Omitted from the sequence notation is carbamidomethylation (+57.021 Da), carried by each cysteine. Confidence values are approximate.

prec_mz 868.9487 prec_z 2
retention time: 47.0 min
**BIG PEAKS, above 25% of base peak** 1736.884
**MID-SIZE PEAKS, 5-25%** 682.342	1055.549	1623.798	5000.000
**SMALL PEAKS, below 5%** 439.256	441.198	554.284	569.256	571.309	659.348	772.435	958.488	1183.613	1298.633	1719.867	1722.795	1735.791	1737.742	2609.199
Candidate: IPVEDQPADIEQQVR
Reliability: 99%
Competing matches: n/a
Molecular formula: C74H121N21O27
Matched intensity: 89%
Bond coverage: 7 of 14
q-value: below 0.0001
Neutral mass: 1735.883 Da
Order taken from the database: P2-E4, A8-D9, E11-R15
Ion assignments:
1736.884 → prec
1623.798 → y14
1055.549 → y9
682.342 → b6
772.435 → y6
1298.633 → y11
659.348 → y5
569.256 → int PVEDQ
554.284 → b5
439.256 → b4
1183.613 → y10
958.488 → y8
441.198 → int PVED

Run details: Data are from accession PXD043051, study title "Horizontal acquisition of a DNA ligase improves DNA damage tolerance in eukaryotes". The sample is from Adineta vaga. Experimental condition: material: whole animal soluble protein extract. Proteolysis: trypsin. Acquisition instrument: timsTOF Pro.